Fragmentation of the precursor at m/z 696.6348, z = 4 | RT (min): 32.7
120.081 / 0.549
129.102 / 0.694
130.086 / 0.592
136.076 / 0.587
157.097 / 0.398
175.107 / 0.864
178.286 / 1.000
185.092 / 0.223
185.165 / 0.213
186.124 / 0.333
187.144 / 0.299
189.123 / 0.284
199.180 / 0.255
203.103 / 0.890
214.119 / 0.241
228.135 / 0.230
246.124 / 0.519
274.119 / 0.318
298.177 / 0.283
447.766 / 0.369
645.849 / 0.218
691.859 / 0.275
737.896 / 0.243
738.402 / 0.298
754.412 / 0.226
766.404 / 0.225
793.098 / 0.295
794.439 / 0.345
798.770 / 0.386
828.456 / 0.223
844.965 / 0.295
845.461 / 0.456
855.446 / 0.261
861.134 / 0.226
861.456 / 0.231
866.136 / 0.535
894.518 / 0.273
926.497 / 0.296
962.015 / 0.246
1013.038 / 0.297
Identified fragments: 189.123: y2+ +VA, 861.134: y23+++, 203.103: b2+ +TT, 766.404: b7+, 185.092: b2-H2O+, 298.177: b3-H2O+, 175.107: a2+, 120.081: immonium F
Assignment: TTIEAIHGLMSQVIKDKLFNQINVA (confidence 60%); else none of these (confidence 40%)
Measured neutral mass: 2782.510 Da

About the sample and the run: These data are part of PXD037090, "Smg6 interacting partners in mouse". Derived from Mus musculus. The sample: material: chromatoid body from testis; genotype: Smg6 germ-cell conditional knockout (Ngn3-Cre); extract: DDX4 immunoprecipitation (chromatoid body isolation). Peptides were produced with trypsin as the protease. These are HCD spectra acquired on LTQ Orbitrap Elite.